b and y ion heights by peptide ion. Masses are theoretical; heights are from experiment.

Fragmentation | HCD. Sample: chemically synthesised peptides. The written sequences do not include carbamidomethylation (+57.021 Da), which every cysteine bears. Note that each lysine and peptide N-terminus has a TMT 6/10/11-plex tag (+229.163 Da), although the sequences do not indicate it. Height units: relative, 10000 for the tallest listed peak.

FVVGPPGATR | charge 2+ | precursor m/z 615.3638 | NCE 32
'175.119' '5200' [y1]
'276.167' '400' [y2]
'377.239' '8301' [b1]
'404.225' '100' [y4]
'476.307' '8999' [b2]
'501.278' '600' [y5]
'575.375' '7002' [b3]
'598.331' '3899' [y6]
'632.397' '10000' [b4]
'655.352' '8198' [y7]
'729.450' '800' [b5]
'754.421' '8398' [y8]
'853.489' '7598' [y9]
'883.524' '1500' [b7]
'954.561' '2000' [b8]
'1055.609' '1801' [b9]

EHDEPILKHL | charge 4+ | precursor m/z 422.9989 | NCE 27
'132.102' '800' [y1]
'248.639' '4299' [b2(2+)]
'269.161' '3799' [y2]
'306.153' '7798' [b3(2+)]
'313.713' '700' [y3(2+)]
'317.218' '1300' [y6(3+)]
'359.213' '2300' [b1]
'370.255' '1400' [y4(2+)]
'370.674' '8501' [b4(2+)]
'419.201' '5601' [b5(2+)]
'426.797' '1100' [y5(2+)]
'444.261' '300' [y9(3+)]
'474.278' '8701' [b8(3+)]
'475.323' '10000' [y6(2+)]
'475.743' '2100' [b6(2+)]
'496.272' '1600' [b2]
'519.964' '900' [b9(3+)]
'532.285' '400' [b7(2+)]
'539.845' '900' [y7(2+)]
'597.358' '1801' [y8(2+)]
'611.299' '1400' [b3]
'626.419' '1100' [y3]
'710.914' '1100' [b8(2+)]
'739.503' '600' [y4]
'740.341' '2300' [b4]
'852.587' '100' [y5]

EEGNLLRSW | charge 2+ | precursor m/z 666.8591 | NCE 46
'205.097' '1500' [y1]
'292.129' '700' [y2]
'359.213' '2100' [b1]
'448.230' '400' [y3]
'488.255' '1400' [b2]
'545.277' '2200' [b3]
'561.314' '400' [y4]
'659.320' '10000' [b4]
'772.404' '2400' [b5]
'788.441' '900' [y6]
'845.463' '900' [y7]
'885.488' '800' [b6]
'974.505' '1100' [y8]

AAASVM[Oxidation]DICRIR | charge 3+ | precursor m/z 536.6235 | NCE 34
'175.119' '3333' [y1]
'359.213' '10000' [y5(2+)]
'443.282' '833' [b3]
'530.314' '4167' [b4]
'629.382' '1666' [b5]

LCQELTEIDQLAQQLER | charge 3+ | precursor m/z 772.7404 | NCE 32
'175.119' '2500' [y1]
'304.162' '1899' [y2]
'343.254' '500' [b1]
'417.246' '1400' [y3]
'429.246' '100' [y7(2+)]
'503.285' '1100' [b2]
'545.304' '2300' [y4]
'631.344' '1801' [b3]
'673.363' '3799' [y5]
'744.400' '10000' [y6]
'760.386' '5801' [b4]
'857.484' '3701' [y7]
'873.470' '4900' [b5]
'974.518' '2700' [b6]
'985.543' '2300' [y8]
'1100.569' '4700' [y9]
'1103.560' '6802' [b7]
'1213.654' '1400' [y10]
'1216.645' '1300' [b8]
'1331.671' '1100' [b9]
'1342.696' '700' [y11]
'1443.744' '600' [y12]
'1459.730' '600' [b10]
'1572.814' '100' [b11]
'1643.851' '100' [b12]